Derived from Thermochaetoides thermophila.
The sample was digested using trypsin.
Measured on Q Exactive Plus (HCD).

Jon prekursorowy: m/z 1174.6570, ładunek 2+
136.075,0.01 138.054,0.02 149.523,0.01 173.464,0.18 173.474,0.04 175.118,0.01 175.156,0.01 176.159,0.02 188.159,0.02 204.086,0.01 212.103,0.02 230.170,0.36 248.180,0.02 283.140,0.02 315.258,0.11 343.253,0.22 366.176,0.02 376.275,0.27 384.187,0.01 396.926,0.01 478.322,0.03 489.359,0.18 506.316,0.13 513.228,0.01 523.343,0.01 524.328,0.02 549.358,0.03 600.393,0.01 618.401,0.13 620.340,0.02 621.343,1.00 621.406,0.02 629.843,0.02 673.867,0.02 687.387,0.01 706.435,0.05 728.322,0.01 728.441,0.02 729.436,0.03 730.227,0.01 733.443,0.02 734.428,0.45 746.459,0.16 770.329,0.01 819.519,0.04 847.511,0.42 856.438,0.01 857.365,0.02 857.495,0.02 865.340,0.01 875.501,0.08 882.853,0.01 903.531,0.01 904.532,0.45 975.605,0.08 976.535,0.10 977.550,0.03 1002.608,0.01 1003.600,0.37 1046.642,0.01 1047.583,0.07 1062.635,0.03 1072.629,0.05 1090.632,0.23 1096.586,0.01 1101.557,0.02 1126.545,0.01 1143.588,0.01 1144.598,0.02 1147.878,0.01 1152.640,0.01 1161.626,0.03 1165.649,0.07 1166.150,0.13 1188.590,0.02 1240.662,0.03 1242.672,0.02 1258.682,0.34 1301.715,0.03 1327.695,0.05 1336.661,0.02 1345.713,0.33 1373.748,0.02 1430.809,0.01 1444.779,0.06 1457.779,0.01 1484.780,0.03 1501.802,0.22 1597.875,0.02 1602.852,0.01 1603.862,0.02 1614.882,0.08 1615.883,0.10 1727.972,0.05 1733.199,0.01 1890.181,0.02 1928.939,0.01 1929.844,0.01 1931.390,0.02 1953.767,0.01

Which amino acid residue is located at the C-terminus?
That is lysine (K).

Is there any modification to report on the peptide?
Yes; a TMT 6/10/11-plex tag on the N-terminus and a TMT 6/10/11-plex tag on K17.

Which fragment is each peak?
{"621.343": "b(3)", "904.532": "b(6)", "734.428": "b(4)", "847.511": "b(5)", "1003.600": "b(7)", "230.170": "tag ion", "1258.682": "y(9)", "1345.713": "y(10)", "376.275": "y(1)", "1090.632": "b(8)", "343.253": "b(1)", "1501.802": "y(12)", "489.359": "y(2)", "746.459": "y(4)", "618.401": "y(3)", "506.316": "b(2)", "1166.150": "precursor-NH3++", "315.258": "a(1)", "1615.883": "y(13) iso1", "1614.882": "y(13)", "875.501": "y(5)", "975.605": "a(7)", "1047.583": "y(7)", "1165.649": "precursor-H2O++", "1444.779": "y(11)", "706.435": "a(4)", "1327.695": "y(10)-H2O", "1727.972": "y(14)", "1072.629": "b(8)-H2O", "819.519": "a(5)", "1161.626": "y(8)", "1062.635": "a(8)", "729.436": "y(4)-NH3", "1484.780": "y(12)-NH3", "1301.715": "b(10)", "478.322": "a(2)", "1240.662": "y(9)-H2O", "629.843": "y(9)++", "1144.598": "y(8)-NH3", "1603.862": "b(13) iso1", "212.103": "PN internal", "283.140": "PNA internal", "857.495": "y(5)-H2O", "1602.852": "b(13)", "384.187": "PNAT internal", "513.228": "PNATE internal", "600.393": "y(3)-H2O", "136.075": "imm. Y"}

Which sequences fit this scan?
(tmt)-LYDILGVSPNATEQELK(tmt) 99%

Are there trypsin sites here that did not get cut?
None present.

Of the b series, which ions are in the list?
b1, b2, b3, b4, b5, b6, b7, b8, b10 and b13.